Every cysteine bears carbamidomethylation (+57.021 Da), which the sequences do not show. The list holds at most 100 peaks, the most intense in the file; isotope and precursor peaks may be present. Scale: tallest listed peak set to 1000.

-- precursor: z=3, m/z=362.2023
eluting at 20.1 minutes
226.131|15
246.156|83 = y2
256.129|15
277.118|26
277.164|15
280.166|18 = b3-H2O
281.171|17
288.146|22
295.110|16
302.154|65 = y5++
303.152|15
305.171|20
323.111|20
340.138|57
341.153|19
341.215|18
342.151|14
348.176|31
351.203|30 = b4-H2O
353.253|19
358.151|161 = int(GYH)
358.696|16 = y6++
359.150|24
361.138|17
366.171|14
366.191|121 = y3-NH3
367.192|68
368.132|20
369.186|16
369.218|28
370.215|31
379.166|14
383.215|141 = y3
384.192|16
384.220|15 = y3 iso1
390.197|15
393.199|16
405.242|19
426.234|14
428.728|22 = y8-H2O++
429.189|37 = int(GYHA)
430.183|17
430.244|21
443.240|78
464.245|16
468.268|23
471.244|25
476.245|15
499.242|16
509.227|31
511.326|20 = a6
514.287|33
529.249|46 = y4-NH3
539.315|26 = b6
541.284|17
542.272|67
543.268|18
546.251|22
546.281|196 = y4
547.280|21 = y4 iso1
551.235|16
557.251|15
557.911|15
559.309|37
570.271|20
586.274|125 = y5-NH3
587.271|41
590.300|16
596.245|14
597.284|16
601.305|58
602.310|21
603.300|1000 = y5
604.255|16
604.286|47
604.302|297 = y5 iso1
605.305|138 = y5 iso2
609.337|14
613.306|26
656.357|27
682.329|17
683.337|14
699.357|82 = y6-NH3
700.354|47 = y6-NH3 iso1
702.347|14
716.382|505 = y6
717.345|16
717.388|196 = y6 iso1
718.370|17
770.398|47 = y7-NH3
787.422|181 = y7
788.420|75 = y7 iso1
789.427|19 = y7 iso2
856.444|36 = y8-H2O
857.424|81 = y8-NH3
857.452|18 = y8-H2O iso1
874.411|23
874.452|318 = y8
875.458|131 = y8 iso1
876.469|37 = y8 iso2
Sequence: PISALGYHAR (99%)
Molecular formula: C49H77N15O13
Calculated monoisotopic mass: 1083.5825 Da
Share of listed intensity explained: 74%
Observed mass: 1083.585 Da
Residues whose order the peaks leave open: P1-I2, A9-R10

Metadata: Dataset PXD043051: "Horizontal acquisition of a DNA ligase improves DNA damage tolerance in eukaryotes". Taxon: Adineta vaga. Sample details: material: whole animal soluble protein extract. The sample was digested using trypsin. MS used: timsTOF Pro.